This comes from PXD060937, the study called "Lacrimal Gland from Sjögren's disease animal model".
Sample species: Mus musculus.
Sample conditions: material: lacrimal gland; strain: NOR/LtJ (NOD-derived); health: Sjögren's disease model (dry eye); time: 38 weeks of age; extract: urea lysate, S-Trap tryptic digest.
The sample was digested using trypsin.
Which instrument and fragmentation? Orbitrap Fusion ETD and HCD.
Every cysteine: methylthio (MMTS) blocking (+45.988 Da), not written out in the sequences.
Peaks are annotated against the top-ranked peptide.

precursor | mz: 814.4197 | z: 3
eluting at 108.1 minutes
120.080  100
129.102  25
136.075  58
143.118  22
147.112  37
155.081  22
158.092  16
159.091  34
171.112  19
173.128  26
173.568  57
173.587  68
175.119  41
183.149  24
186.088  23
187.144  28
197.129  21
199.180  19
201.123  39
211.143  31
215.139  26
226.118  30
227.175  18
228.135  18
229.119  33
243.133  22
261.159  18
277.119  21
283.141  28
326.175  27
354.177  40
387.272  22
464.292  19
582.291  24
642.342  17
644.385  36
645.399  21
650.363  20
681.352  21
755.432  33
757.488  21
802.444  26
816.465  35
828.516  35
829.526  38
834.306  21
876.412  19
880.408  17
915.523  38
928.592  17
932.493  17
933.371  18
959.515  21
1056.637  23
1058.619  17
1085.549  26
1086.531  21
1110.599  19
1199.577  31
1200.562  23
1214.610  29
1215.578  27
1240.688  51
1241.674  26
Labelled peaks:
m/z 147.112: y1
m/z 187.144: y3²⁺
m/z 644.385: y6
m/z 757.488: y7
m/z 828.516: y8
m/z 464.292: y9²⁺
m/z 1056.637: y10
m/z 186.088: b2
m/z 834.306: b8
m/z 933.371: b9
m/z 129.102: y1-H2O
m/z 158.092: a2
Possible identities:
1) NAIDDGCVVPGAGAVEVALAEALIK (confidence 0.90)
Chemical formula: C105H177N27O35S2 | Calculated mass: 2440.2342 Da | Precursor mass error: +1.3 ppm | Matched intensity: 17% | Bond coverage: 10 of 24 | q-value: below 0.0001 | Protein: T-complex protein 1 subunit zeta (Cct6a, P80317) | Measured neutral mass: 2440.237 Da